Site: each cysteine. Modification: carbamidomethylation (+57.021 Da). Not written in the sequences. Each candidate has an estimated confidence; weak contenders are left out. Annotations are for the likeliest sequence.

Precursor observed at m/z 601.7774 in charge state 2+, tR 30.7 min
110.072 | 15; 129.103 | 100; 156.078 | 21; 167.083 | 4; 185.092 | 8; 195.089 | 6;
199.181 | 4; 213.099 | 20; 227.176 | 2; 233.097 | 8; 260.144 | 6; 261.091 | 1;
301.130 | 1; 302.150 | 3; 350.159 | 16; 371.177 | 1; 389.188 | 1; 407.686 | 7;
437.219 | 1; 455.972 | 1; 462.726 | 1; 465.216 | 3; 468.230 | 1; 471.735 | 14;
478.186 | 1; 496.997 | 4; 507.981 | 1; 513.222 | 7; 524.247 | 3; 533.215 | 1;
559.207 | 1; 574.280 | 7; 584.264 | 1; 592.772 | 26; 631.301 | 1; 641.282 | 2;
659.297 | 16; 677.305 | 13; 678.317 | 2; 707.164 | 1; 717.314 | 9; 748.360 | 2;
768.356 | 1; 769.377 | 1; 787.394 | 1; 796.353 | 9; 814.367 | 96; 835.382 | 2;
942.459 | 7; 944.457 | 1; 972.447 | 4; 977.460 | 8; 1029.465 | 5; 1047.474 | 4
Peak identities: 156.08 y1; 213.10 y2; 350.16 y3; 513.22 y4; 717.31 y6; 814.37 y7; 407.69 y7++; 942.46 y8; 471.74 y8++; 261.09 b2; 389.19 b3; 1047.47 b9; 524.25 b9++; 195.09 y2-H2O; 371.18 b3-H2O; 468.23 b4-H2O; 835.38 b7-H2O; 972.45 b8-H2O; 1029.47 b9-H2O; 233.10 a2; 592.77 prec-H2O++; 260.14 internal-MK; 301.13 internal-YH; 302.15 internal-PGF; 465.22 internal-PGFY; 659.30 internal-PGFYHG; 110.07 H immonium
Leading candidate: EMKPGFYHGH
Reliability: confident, 99%
Mods: none
Calculated monoisotopic mass: 1201.5339 Da
Mass error: +5.3 ppm
Share of listed intensity explained: 63%
Cleavages seen: 7 of 9
From protein: Heparan sulfate 2-O-sulfotransferase 1 (HS2ST1, Q7LGA3)
Location: 133-142
Species: Homo sapiens
Precursor neutral mass: 1201.540 Da
Order not shown by the fragments: E1-M2, G5-F6

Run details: The sample was sourced from Homo sapiens. The spectra were recorded with HCD fragmentation.